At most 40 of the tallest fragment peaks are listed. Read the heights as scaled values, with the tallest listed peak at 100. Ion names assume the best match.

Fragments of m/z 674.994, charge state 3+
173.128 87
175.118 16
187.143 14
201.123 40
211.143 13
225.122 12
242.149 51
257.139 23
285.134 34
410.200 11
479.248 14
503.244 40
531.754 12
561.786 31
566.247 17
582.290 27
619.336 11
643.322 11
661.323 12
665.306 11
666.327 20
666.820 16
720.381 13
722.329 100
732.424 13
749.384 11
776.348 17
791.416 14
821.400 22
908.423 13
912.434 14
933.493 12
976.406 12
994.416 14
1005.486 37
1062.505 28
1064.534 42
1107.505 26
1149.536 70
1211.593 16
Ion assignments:
619.34 y6
720.38 y7
791.42 y8
933.49 y10
Possible peptides: {"QVETEESGMVAAATASSNLK": 0.60}
Probable second peptide in the scan: SISGPSVGVMEMR (2+), giving y1 175.12, b2 201.12, y4 566.25, y5 665.31, y6 722.33, y7 821.40, y9 1005.49, y10 1062.51, y11 1149.54

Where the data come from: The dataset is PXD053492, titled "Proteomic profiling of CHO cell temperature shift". The sample was obtained from Cricetulus griseus. The sample: strain: CHO-K1 (monoclonal antibody producing); material: cells; medium: SFM-II; treatment: temperature shift to 31 °C. Digested with trypsin. The spectra come from Orbitrap Eclipse, and fragmentation was by HCD.